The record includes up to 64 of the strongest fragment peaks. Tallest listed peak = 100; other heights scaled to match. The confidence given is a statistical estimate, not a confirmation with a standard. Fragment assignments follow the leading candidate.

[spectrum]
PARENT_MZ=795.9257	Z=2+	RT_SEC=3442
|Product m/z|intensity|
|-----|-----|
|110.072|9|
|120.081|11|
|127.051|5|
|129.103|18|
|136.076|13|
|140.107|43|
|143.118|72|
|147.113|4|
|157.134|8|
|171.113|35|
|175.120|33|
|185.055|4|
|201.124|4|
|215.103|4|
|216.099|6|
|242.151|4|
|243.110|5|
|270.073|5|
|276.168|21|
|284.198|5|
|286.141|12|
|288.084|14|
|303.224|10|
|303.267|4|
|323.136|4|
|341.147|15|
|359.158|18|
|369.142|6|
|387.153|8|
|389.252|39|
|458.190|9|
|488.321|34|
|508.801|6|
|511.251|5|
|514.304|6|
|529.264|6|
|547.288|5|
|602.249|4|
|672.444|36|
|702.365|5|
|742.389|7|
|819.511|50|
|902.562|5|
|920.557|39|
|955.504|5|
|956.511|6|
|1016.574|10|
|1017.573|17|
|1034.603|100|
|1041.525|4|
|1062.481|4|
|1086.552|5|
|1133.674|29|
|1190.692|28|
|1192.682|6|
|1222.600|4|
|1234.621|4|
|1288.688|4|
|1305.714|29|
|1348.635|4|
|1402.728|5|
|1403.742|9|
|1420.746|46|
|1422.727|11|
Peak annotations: y8 = 1034.603, a2 = 143.118, y6 = 819.511, y12 = 1420.746, y7 = 920.557, y3 = 389.252, y5 = 672.444, b2 = 171.113, y4 = 488.321, y1 = 175.120, y11 = 1305.714, y9 = 1133.674, y10 = 1190.692, y2 = 276.168, y8-NH3 = 1017.573, internal DDG = 288.084, b3 = 286.141, imm F = 120.081, y12-H2O iso1 = 1403.742, b5 = 458.190, internal VDDG = 387.153, internal NT = 216.099, y8-H2O++ = 508.801, y12-H2O = 1402.728, internal NTFK[Propionyl] = 547.288, internal K[Propionyl]V = 284.198, y12-NH3++ = 702.365, internal VD = 215.103, y11-NH3 = 1288.688
Rank 1: AVDDGVNTFK[Propionyl]VLTR [good]
Elemental formula: C70H115N19O23; Error: -2.8 ppm; Bond coverage: 12 of 13; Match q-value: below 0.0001; Organism: Homo sapiens

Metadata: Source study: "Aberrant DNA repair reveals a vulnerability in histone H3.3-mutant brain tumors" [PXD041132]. The specimen is from Homo sapiens. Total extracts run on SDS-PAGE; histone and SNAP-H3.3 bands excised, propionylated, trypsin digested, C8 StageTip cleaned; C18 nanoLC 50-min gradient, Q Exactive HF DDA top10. Experimental condition: strain: U2OS; material: cells (histone gel bands from total extract). Proteolysis: trypsin. Spectra from Q Exactive HF, fragmentation method HCD.